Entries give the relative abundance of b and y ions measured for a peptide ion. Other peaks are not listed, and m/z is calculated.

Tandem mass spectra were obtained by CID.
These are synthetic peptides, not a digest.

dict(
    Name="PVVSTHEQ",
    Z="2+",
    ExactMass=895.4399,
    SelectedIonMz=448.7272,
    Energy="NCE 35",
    mz=[147.076,197.128,257.616,276.119,296.197,311.171,375.693,383.229,413.178,514.226,601.258,621.336,700.326,750.378,799.394],
    intensity=[2,39,6,2,11,1,9,20,3,6,31,6,100,7,8],
    ion=["y1","b2","y4++","y2","b3","b6++","b7++","b4","y3","y4","y5","b6","y6","b7","y7"]
)

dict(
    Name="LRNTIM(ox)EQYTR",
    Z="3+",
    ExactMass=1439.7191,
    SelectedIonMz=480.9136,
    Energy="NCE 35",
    mz=[175.119,243.145,270.192,276.167,284.148,299.687,348.669,373.205,384.235,422.187,437.726,439.230,485.283,501.755,567.289,583.287,586.274,598.367,633.811,664.325,696.331,745.403,843.367,874.445],
    intensity=[5,9,2,23,3,26,2,31,4,100,16,54,18,32,22,11,2,61,3,1,38,8,73,2],
    ion=["y1","b4++","b2","y2","y4++","b5++","y5++","b6++","b3","y6++","b7++","y3","b4","b8++","y4","b9++","y9++","b5","b10++","y10++","y5","b6","y6","b7"]
)

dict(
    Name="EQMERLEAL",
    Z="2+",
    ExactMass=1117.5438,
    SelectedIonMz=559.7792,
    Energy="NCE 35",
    mz=[203.139,258.108,332.182,365.708,389.149,431.229,445.266,458.713,494.232,495.258,518.192,601.367,674.293,730.409,787.377,861.450,916.419,987.456],
    intensity=[68,12,12,4,4,14,14,16,100,44,2,44,8,36,14,46,54,10],
    ion=["y2","b2","y3","y6++","b3","y7++","y4","b7++","b8++","y8++","b4","y5","b5","y6","b6","y7","b7","b8"]
)

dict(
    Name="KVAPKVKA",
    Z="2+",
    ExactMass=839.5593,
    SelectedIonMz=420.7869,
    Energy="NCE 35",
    mz=[218.150,228.171,271.687,299.208,307.205,312.216,317.218,356.739,376.263,396.261,445.313,524.355,542.366,613.403,623.424,712.472,751.519],
    intensity=[8,9,4,6,4,3,8,9,100,6,5,18,24,51,14,51,3],
    ion=["y2","b2","y5++","b3","y6++","b6++","y3","y7++","b7++","b4","y4","b5","y5","y6","b6","y7","b7"]
)

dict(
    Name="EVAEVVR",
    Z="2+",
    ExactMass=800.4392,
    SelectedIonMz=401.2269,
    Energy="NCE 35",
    mz=[175.119,229.118,274.187,287.171,300.155,336.706,373.256,429.198,502.298,528.266,573.336],
    intensity=[23,6,62,29,6,2,100,1,22,3,25],
    ion=["y1","b2","y2","y5++","b3","y6++","y3","b4","y4","b5","y5"]
)